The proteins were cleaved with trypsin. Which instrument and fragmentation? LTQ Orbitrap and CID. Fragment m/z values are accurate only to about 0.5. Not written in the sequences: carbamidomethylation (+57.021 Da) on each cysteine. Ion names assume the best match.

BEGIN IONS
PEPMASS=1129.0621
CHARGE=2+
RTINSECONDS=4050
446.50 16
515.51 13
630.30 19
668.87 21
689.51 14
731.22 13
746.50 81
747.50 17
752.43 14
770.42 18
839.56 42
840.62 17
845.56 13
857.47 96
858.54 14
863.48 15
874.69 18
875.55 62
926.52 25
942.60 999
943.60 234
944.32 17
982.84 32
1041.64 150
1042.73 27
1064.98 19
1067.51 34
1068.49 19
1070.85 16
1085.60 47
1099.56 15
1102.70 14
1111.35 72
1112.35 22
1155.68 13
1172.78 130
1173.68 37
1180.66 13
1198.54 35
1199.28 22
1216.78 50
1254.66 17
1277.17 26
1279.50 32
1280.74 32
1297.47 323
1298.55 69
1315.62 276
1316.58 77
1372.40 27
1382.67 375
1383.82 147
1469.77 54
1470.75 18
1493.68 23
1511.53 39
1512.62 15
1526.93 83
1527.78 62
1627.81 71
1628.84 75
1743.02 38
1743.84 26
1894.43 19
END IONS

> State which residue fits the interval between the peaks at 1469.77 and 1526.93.
Gap of 57.16 observed, consistent with residue mass 57.02 for glycine (G).

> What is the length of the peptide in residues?
22 residues long.

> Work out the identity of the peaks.
y7 (746.50), y8 +V (845.56), y9 +P (942.60), y10 +V (1041.64), y11 +M (1172.78), y13 +PI (1382.67), y14 +S (1469.77), y15 +G (1526.93), y16 +T (1627.81), y17 +D (1743.02), b9 (875.55), b11 +PI (1085.60), b12 +M (1216.78), b13 +V (1315.62), b9-H2O (857.47), b11-H2O (1067.51), b12-H2O (1198.54), b13-H2O (1297.47), b15-H2O (1493.68), y7 iso1 (747.50), y9 iso1 (943.60), y10 iso1 (1042.73), y11 iso1 (1173.68), b13 iso1 (1316.58), y13 iso1 (1383.82), y14 iso1 (1470.75), y15 iso1 (1527.78), y16 iso1 (1628.84), y17 iso1 (1743.84)

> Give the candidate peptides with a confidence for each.
GQEVTDTGSPIMVPVGNETLGR
Match confidence: 0.99